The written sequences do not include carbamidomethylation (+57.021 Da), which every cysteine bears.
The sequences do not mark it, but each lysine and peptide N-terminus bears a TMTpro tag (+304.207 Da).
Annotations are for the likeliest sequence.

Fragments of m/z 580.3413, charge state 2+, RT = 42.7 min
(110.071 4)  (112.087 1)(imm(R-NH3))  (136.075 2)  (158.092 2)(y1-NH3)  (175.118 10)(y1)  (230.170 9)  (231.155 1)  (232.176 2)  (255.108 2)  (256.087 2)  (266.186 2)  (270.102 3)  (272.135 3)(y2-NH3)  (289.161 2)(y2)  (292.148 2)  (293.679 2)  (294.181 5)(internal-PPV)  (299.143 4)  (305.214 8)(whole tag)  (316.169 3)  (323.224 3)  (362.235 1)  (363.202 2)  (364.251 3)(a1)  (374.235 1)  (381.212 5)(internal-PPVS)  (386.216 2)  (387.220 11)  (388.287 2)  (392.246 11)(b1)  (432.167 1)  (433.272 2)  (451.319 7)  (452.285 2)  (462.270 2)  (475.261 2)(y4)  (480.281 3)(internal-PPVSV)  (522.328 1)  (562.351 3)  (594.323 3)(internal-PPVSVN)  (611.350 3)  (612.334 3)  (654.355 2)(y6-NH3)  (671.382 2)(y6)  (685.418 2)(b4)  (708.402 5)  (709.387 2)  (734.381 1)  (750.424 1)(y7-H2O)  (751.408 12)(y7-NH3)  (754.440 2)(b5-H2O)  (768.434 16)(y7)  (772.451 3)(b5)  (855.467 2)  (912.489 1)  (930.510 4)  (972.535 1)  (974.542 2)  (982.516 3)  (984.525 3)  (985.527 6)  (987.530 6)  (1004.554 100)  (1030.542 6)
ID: SPPVSVNR [99%]
Modifications: only the fixed ones | Formula: C44[13C]7H87N13[15N]2O15 | Calculated mass: 1158.6682 Da | Intensity explained: 31% | Cleavages seen: 6 of 7 | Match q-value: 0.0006 | From protein: Treacle protein (Tcof1, O08784) | Species: Mus musculus

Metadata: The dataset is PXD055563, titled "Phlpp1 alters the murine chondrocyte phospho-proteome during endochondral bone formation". Taxonomy: Mus musculus. The sample: material: chondrocytes; extract: total protein (unenriched); fraction: 12. Peptides were generated by digestion with trypsin. Instrument used: Orbitrap Fusion Lumos.